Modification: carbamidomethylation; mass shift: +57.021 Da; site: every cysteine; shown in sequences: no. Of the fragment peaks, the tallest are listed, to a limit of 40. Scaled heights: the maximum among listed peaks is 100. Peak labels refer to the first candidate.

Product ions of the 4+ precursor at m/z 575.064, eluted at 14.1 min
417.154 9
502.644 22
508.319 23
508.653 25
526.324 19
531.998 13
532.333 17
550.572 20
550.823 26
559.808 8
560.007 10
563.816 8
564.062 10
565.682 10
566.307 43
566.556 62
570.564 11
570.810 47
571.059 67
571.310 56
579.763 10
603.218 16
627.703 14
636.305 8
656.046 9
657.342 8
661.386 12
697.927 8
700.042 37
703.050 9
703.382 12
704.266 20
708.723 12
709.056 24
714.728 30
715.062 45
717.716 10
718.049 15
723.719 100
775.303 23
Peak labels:
417.154 y3 +TCH
603.218 y5 +GE
704.266 y6 +T
775.303 y7 +A
579.763 y11²⁺
636.305 y12²⁺ +I
657.342 y18³⁺
700.042 y19³⁺ +K
723.719 y20³⁺ +A
697.927 b13²⁺
508.319 b14³⁺ +K
531.998 b15³⁺ +A
565.682 b16³⁺ +T
627.703 b18³⁺ +GE
661.386 b19³⁺ +T
714.728 b20³⁺ +C
570.564 precursor-H2O⁴⁺
570.810 precursor-NH3⁴⁺
508.653 b14³⁺ M+1
532.333 b15³⁺ M+1
571.059 precursor-NH3⁴⁺ M+1
571.310 precursor-NH3⁴⁺ M+2
715.062 b20³⁺ M+1
Call: KAKVRSVEKITGPKATGETCH
Match confidence: confident, 99%
Mods: only the fixed ones | Share of listed intensity explained: 66% | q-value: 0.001 | Neutral mass: 2296.227 Da | Termini: one end was not made by the enzyme | Order not shown by the fragments: V4-K9, T11-P13, G17-E18

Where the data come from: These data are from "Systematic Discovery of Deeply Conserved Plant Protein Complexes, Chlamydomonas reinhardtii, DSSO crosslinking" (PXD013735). The origin of the sample is Chlamydomonas reinhardtii. Experimental condition: run type: fraction series; strain: UTEX 90; material: whole-cell native extract; treatment: DSSO crosslinking (0.5 mM, 1 hour); extract: size exclusion chromatography fraction of native extract; fraction: SEC fraction 19. The proteins underwent chymotrypsin digestion. Which instrument and fragmentation? Orbitrap Fusion Lumos and CID.